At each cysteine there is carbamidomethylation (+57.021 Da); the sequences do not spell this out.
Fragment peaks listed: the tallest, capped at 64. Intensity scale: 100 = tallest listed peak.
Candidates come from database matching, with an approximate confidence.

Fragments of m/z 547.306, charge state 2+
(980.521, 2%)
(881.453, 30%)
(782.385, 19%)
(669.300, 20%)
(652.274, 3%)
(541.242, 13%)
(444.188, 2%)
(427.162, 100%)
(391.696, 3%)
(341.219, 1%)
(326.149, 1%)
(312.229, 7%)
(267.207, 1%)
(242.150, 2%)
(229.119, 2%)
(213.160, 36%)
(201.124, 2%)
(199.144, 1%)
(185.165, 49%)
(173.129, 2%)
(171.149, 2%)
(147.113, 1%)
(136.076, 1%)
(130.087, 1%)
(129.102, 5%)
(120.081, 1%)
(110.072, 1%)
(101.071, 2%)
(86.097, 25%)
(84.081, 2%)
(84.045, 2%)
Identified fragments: none
Assignment: none found
Measured neutral mass: 1092.597 Da

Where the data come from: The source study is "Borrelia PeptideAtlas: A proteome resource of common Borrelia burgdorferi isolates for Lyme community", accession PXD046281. Sampled organism(s): Borreliella burgdorferi. Sample conditions: run type: fraction series; strain: B31-5A4; extract: total proteome, high pH reversed-phase fractionation; fraction: fraction 7.